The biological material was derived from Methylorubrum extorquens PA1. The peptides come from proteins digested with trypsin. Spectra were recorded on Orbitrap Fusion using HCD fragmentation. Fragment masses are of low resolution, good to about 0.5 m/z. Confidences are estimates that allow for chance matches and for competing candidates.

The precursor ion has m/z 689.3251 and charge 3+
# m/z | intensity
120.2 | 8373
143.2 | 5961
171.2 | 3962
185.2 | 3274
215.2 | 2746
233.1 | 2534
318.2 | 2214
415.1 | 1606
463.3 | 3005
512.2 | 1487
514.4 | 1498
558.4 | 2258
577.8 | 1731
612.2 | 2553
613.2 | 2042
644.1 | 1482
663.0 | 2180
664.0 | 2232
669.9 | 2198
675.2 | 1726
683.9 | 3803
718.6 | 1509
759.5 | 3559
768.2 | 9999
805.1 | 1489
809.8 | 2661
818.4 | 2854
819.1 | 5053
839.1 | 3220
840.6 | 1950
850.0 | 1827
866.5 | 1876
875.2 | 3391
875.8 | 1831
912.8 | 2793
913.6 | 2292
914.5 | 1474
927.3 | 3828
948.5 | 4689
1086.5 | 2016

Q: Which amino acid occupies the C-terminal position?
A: R = arginine.

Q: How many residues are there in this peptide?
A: Its length is 17 residues.

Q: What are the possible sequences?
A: LGFITPLTHNFC[+57.0215]ESC[+57.0215]NR - 99%

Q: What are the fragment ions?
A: imm(F) = 120.2, a2+ = 143.2, b2+ = 171.2, b3+ = 318.2, b5-H2O+ = 514.4, y9++ or b11-H2O++ = 612.2, y10++ = 663.0, y12++ = 768.2, y13++ = 818.4, y14++ = 875.2, y15++ = 948.5, y8+ = 1086.5